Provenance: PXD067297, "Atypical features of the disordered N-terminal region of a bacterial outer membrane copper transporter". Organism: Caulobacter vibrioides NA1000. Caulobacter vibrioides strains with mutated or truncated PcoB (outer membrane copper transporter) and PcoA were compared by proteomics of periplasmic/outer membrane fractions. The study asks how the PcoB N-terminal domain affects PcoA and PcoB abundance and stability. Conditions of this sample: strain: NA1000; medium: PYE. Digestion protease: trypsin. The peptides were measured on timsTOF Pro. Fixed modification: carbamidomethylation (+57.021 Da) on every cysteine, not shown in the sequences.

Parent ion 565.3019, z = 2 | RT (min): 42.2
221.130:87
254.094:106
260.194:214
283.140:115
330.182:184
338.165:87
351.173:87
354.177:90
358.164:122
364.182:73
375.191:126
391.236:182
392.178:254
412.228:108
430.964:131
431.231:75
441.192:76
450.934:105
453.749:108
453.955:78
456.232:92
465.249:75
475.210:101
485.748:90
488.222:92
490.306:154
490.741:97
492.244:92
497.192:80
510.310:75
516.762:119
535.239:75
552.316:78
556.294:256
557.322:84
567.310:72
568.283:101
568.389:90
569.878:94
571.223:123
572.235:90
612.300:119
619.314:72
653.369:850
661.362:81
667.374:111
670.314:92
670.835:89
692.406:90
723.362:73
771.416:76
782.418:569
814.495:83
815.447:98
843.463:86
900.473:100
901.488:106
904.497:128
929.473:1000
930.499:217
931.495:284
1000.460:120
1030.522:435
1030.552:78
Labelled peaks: 260.194: y2 +LK, 391.236: y3 +M, 490.306: y4 +V, 653.369: y5 +Y, 782.418: y6 +E, 929.473: y7 +F, 465.249: y7++, 1030.522: y8 +T, 456.232: y7-H2O++, 330.182: b3-H2O, 556.294: p-H2O++, 392.178: int(EYV)
Sequences that fit:
- VTFEYVMLK (prob. 99%)
Calculated mass: 1128.5889 Da
Precursor error: +0.3 ppm
Bond coverage: 7 of 8
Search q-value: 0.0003
From protein: Dual-specificity RNA methyltransferase RlmN (rlmN, B8GXM4)
Species: Caulobacter vibrioides
Precursor neutral mass: 1128.589 Da
Order not fixed by the main ion series: L8-K9